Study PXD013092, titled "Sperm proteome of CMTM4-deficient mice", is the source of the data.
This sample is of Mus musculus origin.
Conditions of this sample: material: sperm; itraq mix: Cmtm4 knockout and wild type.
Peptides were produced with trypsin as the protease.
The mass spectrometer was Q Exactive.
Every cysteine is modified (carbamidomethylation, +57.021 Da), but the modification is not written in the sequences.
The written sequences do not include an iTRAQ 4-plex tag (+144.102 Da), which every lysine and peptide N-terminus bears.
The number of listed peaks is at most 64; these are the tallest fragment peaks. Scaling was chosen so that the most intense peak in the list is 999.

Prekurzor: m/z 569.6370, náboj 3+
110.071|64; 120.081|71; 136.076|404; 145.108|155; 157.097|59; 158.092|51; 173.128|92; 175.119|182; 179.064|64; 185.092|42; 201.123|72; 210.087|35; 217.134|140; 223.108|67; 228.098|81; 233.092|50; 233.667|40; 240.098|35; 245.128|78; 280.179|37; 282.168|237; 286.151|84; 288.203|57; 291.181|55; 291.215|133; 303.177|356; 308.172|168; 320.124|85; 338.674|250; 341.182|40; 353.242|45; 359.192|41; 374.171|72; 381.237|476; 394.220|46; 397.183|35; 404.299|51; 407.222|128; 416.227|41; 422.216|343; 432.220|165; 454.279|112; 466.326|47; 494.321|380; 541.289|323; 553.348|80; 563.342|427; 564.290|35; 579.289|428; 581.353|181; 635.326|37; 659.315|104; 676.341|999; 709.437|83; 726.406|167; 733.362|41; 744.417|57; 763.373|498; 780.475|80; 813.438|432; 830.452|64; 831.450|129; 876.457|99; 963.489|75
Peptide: HVISYSLSPFEQR (99%)
Mass error: -1.0 ppm; Bond coverage: 12 of 12; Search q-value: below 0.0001; Source protein: Cytochrome b-c1 complex subunit 8 (Uqcrq, Q9CQ69); Protein positions: 13-25; Protein's organism: Mus musculus; Precursor neutral mass: 1705.889 Da
Labelled peaks:
676.341 y5
763.373 y6
381.237 b2
813.438 b6-H2O
579.289 y4
563.342 b4-H2O
136.076 Y immonium
494.321 b3
303.177 y2
338.674 y5++
282.168 b1
175.119 y1
581.353 b4
726.406 b5-H2O
432.220 y3
145.108 intact tag
217.134 internal PF-CO
831.450 b6
407.222 b6-H2O++
659.315 y5-NH3
876.457 y7
173.128 internal IS-CO
286.151 y2-NH3
245.128 internal PF
963.489 y8
201.123 internal IS
374.171 internal PFE
120.081 F immonium
110.071 H immonium
157.097 internal SP-CO
744.417 b5
291.181 b4++
158.092 y1-NH3
466.326 a3
353.242 a2
185.092 internal SP
416.227 b6++